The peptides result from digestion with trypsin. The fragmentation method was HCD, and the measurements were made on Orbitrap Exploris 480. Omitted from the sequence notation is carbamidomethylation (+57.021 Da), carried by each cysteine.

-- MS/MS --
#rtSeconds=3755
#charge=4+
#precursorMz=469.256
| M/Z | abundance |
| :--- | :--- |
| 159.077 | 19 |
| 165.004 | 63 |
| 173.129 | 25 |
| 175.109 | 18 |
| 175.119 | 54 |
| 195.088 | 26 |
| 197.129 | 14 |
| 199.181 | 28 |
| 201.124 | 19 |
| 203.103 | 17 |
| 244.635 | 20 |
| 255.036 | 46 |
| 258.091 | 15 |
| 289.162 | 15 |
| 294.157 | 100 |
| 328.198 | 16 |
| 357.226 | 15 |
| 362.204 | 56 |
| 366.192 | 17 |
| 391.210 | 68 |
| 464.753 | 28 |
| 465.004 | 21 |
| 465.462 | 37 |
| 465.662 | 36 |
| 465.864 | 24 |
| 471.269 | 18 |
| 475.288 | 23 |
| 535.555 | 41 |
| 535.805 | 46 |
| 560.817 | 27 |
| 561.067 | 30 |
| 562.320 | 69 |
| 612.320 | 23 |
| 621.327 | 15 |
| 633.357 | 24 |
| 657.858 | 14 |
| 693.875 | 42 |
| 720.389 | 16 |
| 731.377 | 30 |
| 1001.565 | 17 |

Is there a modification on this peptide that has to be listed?
None to report.

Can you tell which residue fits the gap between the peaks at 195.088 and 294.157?
The gap comes to 99.069. The residue that fits is valine (V), residue mass 99.068.

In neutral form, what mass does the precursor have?
1872.995 Da, from (m/z − 1.00728) × 4.

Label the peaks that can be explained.
362.204 y3, 475.288 y4, 562.320 y5, 633.357 y6, 720.389 y7, 1001.565 y10, 693.875 y13^2, 195.088 b2, 294.157 b3, 391.210 b4, 244.635 b5^2, 621.327 b12^2, 612.320 b12-H2O^2, 464.753 prec-H2O^4, 159.077 internal AS, 173.129 internal SI-CO, 197.129 internal VP, 201.124 internal SI, 258.091 internal PC, 465.004 prec-H2O^4 isotope

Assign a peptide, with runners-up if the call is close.
HGVPPPCKPLASASISQK, probability 0.99

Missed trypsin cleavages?
Missed sites: 0.

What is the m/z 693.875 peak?
m/z 693.875 represents y13^2, namely the last 13 residues (PCKPLASASISQK), charge 2+.

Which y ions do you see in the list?
y3, y4, y5, y6, y7, y10 and y13.